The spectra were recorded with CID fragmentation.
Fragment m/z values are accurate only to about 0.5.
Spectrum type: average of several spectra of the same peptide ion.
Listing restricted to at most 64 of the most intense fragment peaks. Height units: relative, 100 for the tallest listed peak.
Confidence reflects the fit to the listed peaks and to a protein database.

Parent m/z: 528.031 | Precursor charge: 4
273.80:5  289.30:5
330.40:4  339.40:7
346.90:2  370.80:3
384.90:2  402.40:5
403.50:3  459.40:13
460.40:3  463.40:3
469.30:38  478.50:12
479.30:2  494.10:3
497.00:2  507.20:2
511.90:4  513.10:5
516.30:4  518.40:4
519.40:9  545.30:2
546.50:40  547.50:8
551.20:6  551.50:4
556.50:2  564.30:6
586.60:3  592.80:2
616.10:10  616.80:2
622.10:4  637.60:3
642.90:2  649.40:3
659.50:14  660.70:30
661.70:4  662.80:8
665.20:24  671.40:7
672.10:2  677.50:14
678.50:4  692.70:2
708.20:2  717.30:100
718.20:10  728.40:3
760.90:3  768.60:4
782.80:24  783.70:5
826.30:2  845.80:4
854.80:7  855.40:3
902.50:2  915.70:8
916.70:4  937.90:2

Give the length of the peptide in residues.
18 amino acid residues.

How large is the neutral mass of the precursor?
Multiplying (m/z − 1.00728) by 4 gives a neutral mass of 2108.095 Da.

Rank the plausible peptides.
VFRFSMFKEFLMSGLAAK
Assignment confidence: 99%

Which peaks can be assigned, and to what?
289.30: y3
402.40: y4
459.40: y5
469.30: y9 2+
478.50: b11 3+
546.50: y6
547.50: y6 isotope
616.10: y16-H2O 3+ or y16-NH3 3+
659.50: y7-H2O
660.70: b10 2+
677.50: y7
678.50: y7 isotope
717.30: b11 2+
782.80: b12 2+
915.70: b7
916.70: b7 isotope

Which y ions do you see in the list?
y3, y4, y5, y6, y7 and y9.

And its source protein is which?
Vitellogenin-1 (VTG1, P87498), residues 630 to 647.

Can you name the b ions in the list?
b7, b10, b11 and b12.